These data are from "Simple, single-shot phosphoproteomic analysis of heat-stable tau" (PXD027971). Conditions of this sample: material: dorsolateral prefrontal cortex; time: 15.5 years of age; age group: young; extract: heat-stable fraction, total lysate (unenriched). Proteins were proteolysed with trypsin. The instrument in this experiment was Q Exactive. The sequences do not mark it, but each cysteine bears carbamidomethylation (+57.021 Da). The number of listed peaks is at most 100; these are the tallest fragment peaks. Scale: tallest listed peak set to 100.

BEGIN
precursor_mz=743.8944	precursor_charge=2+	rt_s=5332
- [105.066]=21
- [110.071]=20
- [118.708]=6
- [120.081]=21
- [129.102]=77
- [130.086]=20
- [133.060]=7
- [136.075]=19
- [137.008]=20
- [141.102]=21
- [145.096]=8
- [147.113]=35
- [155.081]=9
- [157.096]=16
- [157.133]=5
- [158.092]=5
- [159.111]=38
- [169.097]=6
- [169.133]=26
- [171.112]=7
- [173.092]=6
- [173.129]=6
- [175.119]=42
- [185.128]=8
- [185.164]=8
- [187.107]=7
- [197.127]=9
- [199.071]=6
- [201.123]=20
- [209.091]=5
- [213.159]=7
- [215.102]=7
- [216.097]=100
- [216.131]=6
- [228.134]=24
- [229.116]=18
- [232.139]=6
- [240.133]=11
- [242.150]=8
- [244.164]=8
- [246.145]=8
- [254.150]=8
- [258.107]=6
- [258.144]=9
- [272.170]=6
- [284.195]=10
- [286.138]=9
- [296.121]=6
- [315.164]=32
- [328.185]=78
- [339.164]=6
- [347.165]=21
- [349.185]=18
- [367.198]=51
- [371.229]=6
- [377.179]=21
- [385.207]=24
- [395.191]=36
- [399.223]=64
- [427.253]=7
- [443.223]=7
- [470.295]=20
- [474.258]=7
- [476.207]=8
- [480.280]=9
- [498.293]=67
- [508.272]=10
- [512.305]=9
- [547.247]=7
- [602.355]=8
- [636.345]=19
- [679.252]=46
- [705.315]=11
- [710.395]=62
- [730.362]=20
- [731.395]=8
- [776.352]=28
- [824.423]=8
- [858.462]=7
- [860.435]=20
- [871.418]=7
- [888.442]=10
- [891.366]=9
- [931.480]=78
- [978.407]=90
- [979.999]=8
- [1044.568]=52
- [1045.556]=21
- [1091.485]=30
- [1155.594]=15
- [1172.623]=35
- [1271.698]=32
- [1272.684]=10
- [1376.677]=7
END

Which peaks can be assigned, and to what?
175.119 -> y1, 232.139 -> y2, 474.258 -> y4, 602.355 -> y5, 731.395 -> y6, 860.435 -> y7, 931.480 -> y8, 1044.568 -> y9, 1172.623 -> y10, 1271.698 -> y11, 636.345 -> y11++, 216.097 -> b2, 315.164 -> b3, 443.223 -> b4, 158.092 -> y1-NH3, 1155.594 -> y10-NH3, 199.071 -> b2-NH3, 371.229 -> internal EKL

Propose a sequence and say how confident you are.
1) SQVQIAEEKLEGR (prob. 0.99)

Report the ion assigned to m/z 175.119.
It is y1 at m/z 175.119: the last residue (R), charge 1+.

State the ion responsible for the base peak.
The peak at m/z 216.097 is b2: the first 2 residues (SQ), charge 1+.